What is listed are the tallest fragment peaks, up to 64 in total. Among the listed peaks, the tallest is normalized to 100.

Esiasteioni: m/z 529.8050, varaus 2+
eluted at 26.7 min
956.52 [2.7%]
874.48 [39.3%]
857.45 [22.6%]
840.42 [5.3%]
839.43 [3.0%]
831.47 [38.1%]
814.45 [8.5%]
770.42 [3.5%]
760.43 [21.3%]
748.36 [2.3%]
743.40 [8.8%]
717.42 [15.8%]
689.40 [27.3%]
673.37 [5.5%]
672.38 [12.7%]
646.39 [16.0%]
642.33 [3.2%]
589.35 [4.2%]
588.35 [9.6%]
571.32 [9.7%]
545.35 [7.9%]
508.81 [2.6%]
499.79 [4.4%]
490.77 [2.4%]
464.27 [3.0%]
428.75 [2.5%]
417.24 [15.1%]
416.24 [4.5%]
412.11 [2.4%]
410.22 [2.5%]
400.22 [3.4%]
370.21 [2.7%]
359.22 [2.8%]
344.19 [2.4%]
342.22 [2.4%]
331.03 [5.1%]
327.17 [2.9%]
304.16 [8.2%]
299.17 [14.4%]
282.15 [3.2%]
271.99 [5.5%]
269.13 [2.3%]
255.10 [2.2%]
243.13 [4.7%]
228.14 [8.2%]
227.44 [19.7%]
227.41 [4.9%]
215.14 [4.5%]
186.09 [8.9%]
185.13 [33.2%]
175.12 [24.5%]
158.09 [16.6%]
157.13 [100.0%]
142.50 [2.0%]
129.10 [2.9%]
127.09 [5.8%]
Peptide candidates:
- ALNATK[+43.0058]LER (90%)
PTMs: carbamylation on K6; Formula: C44H79N15O15; Precursor mass error: +7.0 ppm; Bonds covered: 7 of 8; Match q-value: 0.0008; Order not fixed by the main ion series: A1-L2
Matched peaks: 157.13 (a(2)); 874.48 (y(7)); 185.13 (b(2)); 689.40 (y(5)); 175.12 (y(1)); 857.45 (y(7)-NH3); 760.43 (y(6)); 158.09 (y(1)-NH3); 417.24 (y(3)); 299.17 (b(3)); 672.38 (y(5)-NH3); 571.32 (y(4)-NH3); 588.35 (y(4)); 186.09 (internal-NA); 743.40 (y(6)-NH3); 304.16 (y(2)); 228.14 (internal-LN); 243.13 (internal-LE); 215.14 (internal-LE-CO); 400.22 (y(3)-NH3); 282.15 (b(3)-NH3); 370.21 (b(4)); 344.19 (internal-ATK[+43.0058]); 342.22 (a(4))

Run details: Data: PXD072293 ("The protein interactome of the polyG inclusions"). Sample organism: Homo sapiens. Experimental condition: strain: HEK293T; material: cells; genotype: nuclear polyG-EGFP overexpression; treatment: transfection with polyG-EGFP plasmid; time: 48 hours post transfection; extract: purified sarcosyl-insoluble inclusion fraction. Digestion was done with trypsin. Which instrument and fragmentation? timsTOF Pro and HCD.